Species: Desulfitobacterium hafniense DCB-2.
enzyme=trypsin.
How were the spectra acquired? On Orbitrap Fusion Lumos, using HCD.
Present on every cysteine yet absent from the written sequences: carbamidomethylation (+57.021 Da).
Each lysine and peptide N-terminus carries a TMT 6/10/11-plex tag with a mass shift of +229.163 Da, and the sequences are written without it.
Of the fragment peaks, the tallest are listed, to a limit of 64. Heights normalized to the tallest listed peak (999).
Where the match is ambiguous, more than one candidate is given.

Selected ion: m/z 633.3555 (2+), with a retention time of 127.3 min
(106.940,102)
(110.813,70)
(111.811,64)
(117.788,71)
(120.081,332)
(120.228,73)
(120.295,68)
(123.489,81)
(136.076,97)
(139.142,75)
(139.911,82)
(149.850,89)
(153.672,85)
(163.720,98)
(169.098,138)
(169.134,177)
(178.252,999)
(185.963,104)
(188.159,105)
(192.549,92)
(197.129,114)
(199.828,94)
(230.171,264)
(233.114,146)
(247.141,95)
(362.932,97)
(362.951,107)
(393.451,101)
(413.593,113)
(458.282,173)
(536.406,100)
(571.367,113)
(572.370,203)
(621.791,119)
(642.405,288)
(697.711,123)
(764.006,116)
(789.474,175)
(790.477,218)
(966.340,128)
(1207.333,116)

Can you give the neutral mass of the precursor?
First m/z − 1.00728, then × 2: 1264.696 Da.

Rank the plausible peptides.
IDIAFFPVD
Match probability: 99%
Runners-up: none in contention

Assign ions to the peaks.
y2 +VD = 233.114; b2 +ID = 458.282; b3 +I = 571.367; b4 +A = 642.405; b5 +F = 789.474; F immonium = 120.081; tag ion = 230.171

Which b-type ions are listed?
b2, b3, b4 and b5.

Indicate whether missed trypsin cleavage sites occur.
No.

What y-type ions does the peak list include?
y2.